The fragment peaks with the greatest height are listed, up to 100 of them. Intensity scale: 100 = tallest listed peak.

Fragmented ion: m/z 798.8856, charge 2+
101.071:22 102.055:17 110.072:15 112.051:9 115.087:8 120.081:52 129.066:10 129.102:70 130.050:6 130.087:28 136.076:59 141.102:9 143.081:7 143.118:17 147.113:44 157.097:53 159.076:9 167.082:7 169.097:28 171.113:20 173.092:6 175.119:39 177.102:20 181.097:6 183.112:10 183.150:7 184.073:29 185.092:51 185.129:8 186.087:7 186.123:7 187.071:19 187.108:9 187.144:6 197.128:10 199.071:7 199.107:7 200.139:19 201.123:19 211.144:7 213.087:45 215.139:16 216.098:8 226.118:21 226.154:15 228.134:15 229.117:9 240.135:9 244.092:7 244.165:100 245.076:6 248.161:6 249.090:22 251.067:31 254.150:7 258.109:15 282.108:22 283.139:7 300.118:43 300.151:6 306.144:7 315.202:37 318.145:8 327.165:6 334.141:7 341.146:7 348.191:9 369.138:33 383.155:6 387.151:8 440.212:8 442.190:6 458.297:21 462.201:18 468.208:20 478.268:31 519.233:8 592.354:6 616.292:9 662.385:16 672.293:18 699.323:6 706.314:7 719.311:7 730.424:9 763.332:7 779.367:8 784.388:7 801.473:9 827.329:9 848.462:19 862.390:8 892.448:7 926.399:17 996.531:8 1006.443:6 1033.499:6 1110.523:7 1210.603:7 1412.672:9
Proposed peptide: SPDSTNFWAIYAPK (almost certain)
Calculated mass: 1595.7620 Da | Precursor mass error: -3.4 ppm | Cleavages seen: 9 of 13 | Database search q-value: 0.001 | Protein's organism: Chlorella vulgaris | Termini: one end was not made by the enzyme | Residues the ladder does not order: S1-P2, T5-F7, A9-I10
Marked peaks: y2+ at 244.17, y1-H2O+ at 129.10, imm(Y) at 136.08, a2+ at 157.10, imm(F) at 120.08, b2+ at 185.09, y1+ at 147.11, b3+ at 300.12, y3+ at 315.20, b4-H2O+ at 369.14, y4+ at 478.27, y1-NH3+ at 130.09, b3-H2O+ at 282.11, y7+ at 848.46, y6+ at 662.39, y2-H2O+ at 226.15, y12+ at 1412.67, AIY internal at 348.19, NFWA internal at 519.23, b4+ at 387.15, b2-H2O+ at 167.08

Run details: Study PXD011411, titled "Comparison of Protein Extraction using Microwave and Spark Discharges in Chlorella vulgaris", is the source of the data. Source species: Chlorella vulgaris. Recorded for this sample: material: whole cells; treatment: spark discharge; extract: pellet; time: directly processed. The protease here was trypsin. Fragmentation by HCD; spectra measured on Q Exactive.